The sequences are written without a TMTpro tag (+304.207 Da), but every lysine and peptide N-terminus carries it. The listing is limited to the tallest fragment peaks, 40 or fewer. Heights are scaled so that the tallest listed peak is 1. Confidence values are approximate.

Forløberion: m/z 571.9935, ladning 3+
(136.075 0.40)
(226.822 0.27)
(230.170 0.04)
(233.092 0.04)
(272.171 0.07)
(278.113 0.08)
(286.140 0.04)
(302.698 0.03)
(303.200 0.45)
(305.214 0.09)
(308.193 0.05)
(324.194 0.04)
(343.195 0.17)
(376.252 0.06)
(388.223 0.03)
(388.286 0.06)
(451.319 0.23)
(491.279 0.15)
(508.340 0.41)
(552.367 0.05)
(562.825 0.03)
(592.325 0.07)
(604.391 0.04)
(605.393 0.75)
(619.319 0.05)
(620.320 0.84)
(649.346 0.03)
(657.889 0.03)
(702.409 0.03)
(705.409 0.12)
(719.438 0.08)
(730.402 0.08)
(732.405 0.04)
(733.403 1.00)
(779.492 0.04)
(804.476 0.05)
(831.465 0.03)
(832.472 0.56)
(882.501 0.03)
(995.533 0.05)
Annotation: 451.319 y1, 508.340 y2, 605.393 y3, 303.200 y3++, 719.438 y4, 882.501 y5, 376.252 b1, 491.279 b2, 620.320 b3, 733.403 b4, 832.472 b5, 995.533 b6, 702.409 y4-NH3, 592.325 a3, 705.409 a4, 804.476 a5, 278.113 int. YN, 136.075 immonium Y, 305.214 whole tag
Putative peptide: ADEIVYNPGK
Reliability: 99%
Could also be: nothing close
Formula: C65[13C]14H126N14[15N]4O23; Precursor error: -0.4 ppm; Intensity explained: 81%; From protein: Uncharacterized protein (Bd0082, Q6MRJ7); Residues: 26-35; Order not fixed by the main ion series: none

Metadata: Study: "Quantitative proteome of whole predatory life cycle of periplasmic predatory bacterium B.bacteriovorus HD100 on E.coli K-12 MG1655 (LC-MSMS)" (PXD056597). Taxon: Bdellovibrio bacteriovorus HD100. Recorded for this sample: strain: HD100 and K-12 MG1655; material: cell pellet; genotype: wild type; medium: Ca/HEPES buffer. Digested with trypsin. The data come from Orbitrap Fusion Lumos.